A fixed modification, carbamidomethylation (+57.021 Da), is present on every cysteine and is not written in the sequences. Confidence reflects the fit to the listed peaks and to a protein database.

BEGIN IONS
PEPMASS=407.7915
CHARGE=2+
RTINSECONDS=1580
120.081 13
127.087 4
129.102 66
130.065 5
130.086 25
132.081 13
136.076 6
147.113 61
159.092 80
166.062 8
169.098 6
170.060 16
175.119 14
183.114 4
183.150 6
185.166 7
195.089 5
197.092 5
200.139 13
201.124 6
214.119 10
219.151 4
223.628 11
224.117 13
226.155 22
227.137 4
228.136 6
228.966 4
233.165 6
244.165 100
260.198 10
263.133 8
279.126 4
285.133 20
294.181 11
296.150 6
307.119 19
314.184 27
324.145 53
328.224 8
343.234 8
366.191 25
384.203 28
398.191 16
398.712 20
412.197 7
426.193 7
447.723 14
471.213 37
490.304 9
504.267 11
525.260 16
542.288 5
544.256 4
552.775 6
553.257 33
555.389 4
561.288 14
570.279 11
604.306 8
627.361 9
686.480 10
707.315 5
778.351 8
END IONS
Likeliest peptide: KTLLVIK 75%; KTILVIK 15%
Precursor neutral mass: 813.568 Da
Peak annotations for the first candidate: 129.102 -> y1-H2O, 130.086 -> y1-NH3, 147.113 -> y1, 260.198 -> y2, 343.234 -> b3, 555.389 -> b5, 686.480 -> y6

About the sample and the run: Sample details: organism: Metallosphaera javensis and Candidatus Micrarchaeota ARM-1; material: whole cells; treatment: co-culture with symbiont ARM-1. Digest: trypsin. Acquisition: HCD on Orbitrap Exploris 480.